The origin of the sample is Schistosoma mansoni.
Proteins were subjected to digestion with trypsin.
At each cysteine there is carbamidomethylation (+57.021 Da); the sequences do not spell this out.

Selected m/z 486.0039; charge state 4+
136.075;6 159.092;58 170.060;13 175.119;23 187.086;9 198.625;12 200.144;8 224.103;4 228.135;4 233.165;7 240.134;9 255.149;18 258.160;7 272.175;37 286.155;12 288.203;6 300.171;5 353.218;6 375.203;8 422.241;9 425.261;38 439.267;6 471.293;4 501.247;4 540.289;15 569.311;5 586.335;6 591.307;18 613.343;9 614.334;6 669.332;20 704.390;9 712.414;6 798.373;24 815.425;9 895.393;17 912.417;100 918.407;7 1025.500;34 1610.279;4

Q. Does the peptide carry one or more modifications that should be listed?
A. No reportable modification.

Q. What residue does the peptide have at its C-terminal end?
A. Arginine, i.e. R.

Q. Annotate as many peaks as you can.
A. 175.119 [y1], 288.203 [y2], 425.261 [y3], 540.289 [y4], 669.332 [y5], 798.373 [y6], 912.417 [y7], 1025.500 [y8], 895.393 [y7-NH3], 240.134 [b2-NH3], 501.247 [b4-NH3], 613.343 [b5-H2O], 614.334 [b5-NH3], 712.414 [b6-H2O], 228.135 [int IN], 258.160 [int VW-CO], 272.175 [int WI-CO], 286.155 [int VW], 300.171 [int WI], 375.203 [int NFL], 159.092 [W immonium]

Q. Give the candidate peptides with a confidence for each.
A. QKNFLVWINEEDHIR
Confidence: confident

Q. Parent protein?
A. Taurocyamine kinase (Smp_194770, P16641), residues 242 to 256 (other genes whose proteins hold it: 1).